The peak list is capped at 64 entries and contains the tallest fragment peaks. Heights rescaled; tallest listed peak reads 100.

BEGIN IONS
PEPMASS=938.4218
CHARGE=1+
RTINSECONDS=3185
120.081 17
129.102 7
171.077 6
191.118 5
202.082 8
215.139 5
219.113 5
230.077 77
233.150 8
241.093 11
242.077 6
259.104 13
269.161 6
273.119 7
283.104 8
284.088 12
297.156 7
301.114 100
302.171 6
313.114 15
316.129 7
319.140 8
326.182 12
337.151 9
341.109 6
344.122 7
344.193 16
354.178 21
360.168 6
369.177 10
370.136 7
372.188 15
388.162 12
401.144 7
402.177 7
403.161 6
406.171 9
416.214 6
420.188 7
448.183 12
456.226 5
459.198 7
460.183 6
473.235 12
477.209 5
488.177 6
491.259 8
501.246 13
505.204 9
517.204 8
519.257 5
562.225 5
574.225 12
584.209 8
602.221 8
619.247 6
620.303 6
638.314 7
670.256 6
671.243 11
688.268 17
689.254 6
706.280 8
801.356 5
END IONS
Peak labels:
ion	m/z
imm F	120.081
internal AF-CO	191.118
a2	202.082
y2-H2O	215.139
internal AF	219.113
b2	230.077
y2	233.150
internal GGGS	259.104
a3	273.119
b3	301.114
y3-H2O	302.171
internal FGGG	319.140
y5-H2O	416.214
a4	420.188
b4	448.183
y6-H2O	473.235
a5	477.209
b5-NH3	488.177
b5	505.204
b6	562.225
b7-NH3	602.221
b7	619.247
y7-H2O	620.303
y7	638.314
b8-H2O	688.268
b8-NH3	689.254
b8	706.280
b9-H2O	801.356
Potential peptides:
1. NDAFGGGSLT (very high, 99%)
Formula: C39H59N11O16
Calculated monoisotopic mass: 937.4141 Da
Cleavages seen: 7 of 9
Protein: ATP synthase F(1) complex subunit alpha, mitochondrial (ATP5F1A, P25705)
Order not fixed by the main ion series: N1-D2, L9-T10

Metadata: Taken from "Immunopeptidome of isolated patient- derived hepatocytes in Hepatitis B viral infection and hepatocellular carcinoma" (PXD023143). The sample was taken from Homo sapiens. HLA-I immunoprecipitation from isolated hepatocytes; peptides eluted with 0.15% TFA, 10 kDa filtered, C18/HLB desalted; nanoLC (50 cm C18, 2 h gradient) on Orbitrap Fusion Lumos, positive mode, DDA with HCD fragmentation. Recorded for this sample: extract: HLA-I bound peptides (immunoprecipitation). The experiment did not involve protease digestion of the sample. Acquisition details: instrument Orbitrap Fusion Lumos, fragmentation HCD.